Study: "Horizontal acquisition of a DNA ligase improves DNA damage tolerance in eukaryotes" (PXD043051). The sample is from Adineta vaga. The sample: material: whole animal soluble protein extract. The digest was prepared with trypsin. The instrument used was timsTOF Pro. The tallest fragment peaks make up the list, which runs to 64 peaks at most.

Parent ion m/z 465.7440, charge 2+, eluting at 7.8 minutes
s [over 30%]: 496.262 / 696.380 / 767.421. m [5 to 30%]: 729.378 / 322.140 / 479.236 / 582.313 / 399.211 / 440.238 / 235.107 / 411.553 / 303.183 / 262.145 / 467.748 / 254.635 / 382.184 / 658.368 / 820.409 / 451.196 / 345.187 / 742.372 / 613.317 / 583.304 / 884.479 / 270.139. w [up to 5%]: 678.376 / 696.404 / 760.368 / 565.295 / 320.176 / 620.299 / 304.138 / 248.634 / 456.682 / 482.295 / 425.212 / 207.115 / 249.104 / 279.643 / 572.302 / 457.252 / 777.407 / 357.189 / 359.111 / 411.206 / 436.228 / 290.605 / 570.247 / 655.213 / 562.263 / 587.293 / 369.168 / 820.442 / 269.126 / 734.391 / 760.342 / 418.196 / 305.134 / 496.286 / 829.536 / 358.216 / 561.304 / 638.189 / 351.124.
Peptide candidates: {"YASIPHSR": "possible", "YASLPHSR": "possible"}
Neutral mass: 929.473 Da
Peaks accounted for for the first candidate: 207.115 (a2) | 235.107 (b2) | 248.634 (y4^2) | 322.140 (b3) | 382.184 (y3-17) | 399.211 (y3) | 479.236 (y4-17) | 496.262 (y4) | 678.376 (y6-18) | 696.380 (y6) | 767.421 (y7)